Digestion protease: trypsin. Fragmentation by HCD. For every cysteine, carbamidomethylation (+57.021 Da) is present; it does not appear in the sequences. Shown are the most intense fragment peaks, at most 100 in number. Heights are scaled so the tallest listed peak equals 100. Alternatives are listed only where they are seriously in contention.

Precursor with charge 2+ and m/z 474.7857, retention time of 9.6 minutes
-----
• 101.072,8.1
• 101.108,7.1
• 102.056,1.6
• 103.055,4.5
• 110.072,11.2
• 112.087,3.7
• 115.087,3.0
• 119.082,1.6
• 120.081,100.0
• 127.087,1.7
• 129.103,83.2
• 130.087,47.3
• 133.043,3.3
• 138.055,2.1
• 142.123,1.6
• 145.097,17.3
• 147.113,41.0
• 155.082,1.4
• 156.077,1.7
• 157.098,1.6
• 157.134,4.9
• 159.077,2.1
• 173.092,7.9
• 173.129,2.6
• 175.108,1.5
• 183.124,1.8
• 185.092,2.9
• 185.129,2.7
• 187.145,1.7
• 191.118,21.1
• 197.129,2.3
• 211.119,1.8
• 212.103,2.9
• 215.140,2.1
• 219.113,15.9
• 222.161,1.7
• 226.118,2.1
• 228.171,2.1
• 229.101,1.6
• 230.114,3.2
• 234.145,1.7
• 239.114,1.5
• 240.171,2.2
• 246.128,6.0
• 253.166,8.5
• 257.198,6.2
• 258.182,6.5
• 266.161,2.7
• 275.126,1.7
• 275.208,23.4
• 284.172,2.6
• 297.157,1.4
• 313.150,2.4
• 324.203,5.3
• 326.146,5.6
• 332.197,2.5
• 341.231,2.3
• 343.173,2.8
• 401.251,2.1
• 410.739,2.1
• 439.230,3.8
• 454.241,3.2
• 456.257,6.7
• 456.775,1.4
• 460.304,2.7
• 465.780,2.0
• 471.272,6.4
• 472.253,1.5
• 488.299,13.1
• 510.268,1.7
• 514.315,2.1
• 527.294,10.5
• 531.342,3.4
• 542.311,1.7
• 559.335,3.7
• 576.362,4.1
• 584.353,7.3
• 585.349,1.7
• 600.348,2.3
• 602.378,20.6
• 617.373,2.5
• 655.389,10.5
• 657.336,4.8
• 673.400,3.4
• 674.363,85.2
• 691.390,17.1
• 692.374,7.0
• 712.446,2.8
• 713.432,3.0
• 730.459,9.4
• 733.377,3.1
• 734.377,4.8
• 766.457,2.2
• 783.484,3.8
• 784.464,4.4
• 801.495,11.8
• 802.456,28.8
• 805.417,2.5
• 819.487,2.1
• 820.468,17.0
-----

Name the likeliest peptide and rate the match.
FAIRADKK
ID confidence: 99%

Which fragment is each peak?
{"120.081": "imm F", "674.363": "b6", "129.103": "y1-H2O", "130.087": "y1-NH3", "147.113": "y1", "802.456": "b7", "275.208": "y2", "191.118": "a2", "219.113": "b2", "488.299": "b4", "801.495": "y7", "730.459": "y6", "101.108": "imm K", "456.257": "int(IRAD)", "258.182": "y2-NH3", "471.272": "b4-NH3", "257.198": "y2-H2O", "157.134": "int(AI-CO)", "657.336": "b6-NH3", "784.464": "y7-NH3", "783.484": "y7-H2O", "559.335": "b5", "112.087": "imm R-NH3", "531.342": "a5", "713.432": "y6-NH3", "712.446": "y6-H2O", "343.173": "int(RAD)", "460.304": "a4", "185.129": "int(AI)", "617.373": "y5", "332.197": "b3", "600.348": "y5-NH3", "341.231": "int(AIR)", "401.251": "y7++", "465.780": "precursor-H2O++", "542.311": "b5-NH3"}

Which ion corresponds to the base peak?
Peak at m/z 120.081, assigned imm F: the immonium ion of phenylalanine.

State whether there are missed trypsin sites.
2 found, after R4 and K7.

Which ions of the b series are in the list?
b2, b3, b4, b5, b6 and b7.

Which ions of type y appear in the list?
y1, y2, y5, y6 and y7.